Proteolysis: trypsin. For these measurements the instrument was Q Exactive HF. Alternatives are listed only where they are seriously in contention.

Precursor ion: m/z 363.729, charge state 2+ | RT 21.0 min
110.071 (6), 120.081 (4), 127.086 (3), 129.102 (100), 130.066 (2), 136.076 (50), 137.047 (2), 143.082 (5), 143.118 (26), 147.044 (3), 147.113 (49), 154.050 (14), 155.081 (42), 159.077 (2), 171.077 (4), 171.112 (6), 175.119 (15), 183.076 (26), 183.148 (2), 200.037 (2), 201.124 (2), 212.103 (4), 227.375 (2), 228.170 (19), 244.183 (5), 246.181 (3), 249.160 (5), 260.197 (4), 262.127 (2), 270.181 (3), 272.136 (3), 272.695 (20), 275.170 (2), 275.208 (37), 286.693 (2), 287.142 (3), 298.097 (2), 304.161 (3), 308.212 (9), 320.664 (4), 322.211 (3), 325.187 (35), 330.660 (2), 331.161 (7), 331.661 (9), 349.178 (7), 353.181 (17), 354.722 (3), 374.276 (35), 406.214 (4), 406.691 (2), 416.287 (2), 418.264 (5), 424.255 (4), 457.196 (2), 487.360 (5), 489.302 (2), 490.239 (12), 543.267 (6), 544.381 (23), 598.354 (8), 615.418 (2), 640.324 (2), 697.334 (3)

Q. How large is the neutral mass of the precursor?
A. A neutral mass of 725.443 Da follows from (m/z − 1.00728) × 2.

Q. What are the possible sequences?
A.
1) (-17.03)-QAGLVKK: high, 99%

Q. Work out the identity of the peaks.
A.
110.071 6 n/a
120.081 4 n/a
127.086 3 n/a
129.102 100 y1-H2O
130.066 2 n/a
136.076 50 n/a
137.047 2 n/a
143.082 5 n/a
143.118 26 n/a
147.044 3 n/a
147.113 49 y1
154.050 14 n/a
155.081 42 a2
159.077 2 n/a
171.077 4 n/a
171.112 6 n/a
175.119 15 n/a
183.076 26 b2
183.148 2 n/a
200.037 2 n/a
201.124 2 n/a
212.103 4 a3
227.375 2 n/a
228.170 19 n/a
244.183 5 y4²⁺
246.181 3 n/a
249.160 5 n/a
260.197 4 n/a
262.127 2 n/a
270.181 3 int(GLV)
272.136 3 n/a
272.695 20 y5²⁺
275.170 2 n/a
275.208 37 y2
286.693 2 n/a
287.142 3 n/a
298.097 2 n/a
304.161 3 n/a
308.212 9 y6²⁺
320.664 4 n/a
322.211 3 n/a
325.187 35 a4
330.660 2 n/a
331.161 7 n/a
331.661 9 n/a
349.178 7 n/a
353.181 17 b4
354.722 3 p-H2O²⁺
374.276 35 y3
406.214 4 n/a
406.691 2 n/a
416.287 2 n/a
418.264 5 n/a
424.255 4 n/a
457.196 2 n/a
487.360 5 y4
489.302 2 n/a
490.239 12 n/a
543.267 6 n/a
544.381 23 y5
598.354 8 n/a
615.418 2 y6
640.324 2 n/a
697.334 3 n/a

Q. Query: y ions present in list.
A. y1, y2, y3, y4, y5 and y6.

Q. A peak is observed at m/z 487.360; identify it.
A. m/z 487.360 is identified as y4, representing the last 4 residues (LVKK), charge 1+.

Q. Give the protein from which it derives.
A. V-type proton ATPase subunit B, kidney isoform (ATP6V1B1, P15313), residues 203 to 209 (not unique: other genes encoding it, 1).

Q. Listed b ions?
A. b2 and b4.